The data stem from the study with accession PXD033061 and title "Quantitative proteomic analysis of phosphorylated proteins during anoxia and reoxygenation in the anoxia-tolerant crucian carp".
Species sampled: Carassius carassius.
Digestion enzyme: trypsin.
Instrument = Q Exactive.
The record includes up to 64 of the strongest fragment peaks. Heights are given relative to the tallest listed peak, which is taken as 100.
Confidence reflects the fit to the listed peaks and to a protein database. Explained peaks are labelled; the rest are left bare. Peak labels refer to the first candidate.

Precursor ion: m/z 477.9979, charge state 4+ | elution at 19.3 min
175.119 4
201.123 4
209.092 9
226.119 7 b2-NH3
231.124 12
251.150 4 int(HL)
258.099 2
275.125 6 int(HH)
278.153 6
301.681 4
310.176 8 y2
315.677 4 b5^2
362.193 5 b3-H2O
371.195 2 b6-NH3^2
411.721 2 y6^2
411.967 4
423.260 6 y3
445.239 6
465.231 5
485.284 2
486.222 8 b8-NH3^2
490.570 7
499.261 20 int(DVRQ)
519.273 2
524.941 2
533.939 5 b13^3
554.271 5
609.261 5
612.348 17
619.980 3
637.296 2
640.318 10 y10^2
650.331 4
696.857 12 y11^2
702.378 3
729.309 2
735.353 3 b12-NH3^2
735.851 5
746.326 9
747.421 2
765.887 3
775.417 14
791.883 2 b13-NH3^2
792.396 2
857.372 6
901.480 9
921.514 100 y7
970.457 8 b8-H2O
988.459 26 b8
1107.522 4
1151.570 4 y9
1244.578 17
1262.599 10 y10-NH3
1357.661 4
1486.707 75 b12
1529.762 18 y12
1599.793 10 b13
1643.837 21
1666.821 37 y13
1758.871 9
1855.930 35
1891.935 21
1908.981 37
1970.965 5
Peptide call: NKHHLQDDVRQDLYK - almost certain
Molecular formula: C82H129N27O26; Theoretical neutral mass: 1907.9602 Da; Error: +1.2 ppm; Matched intensity: 55%; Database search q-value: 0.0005; Observed mass: 1907.962 Da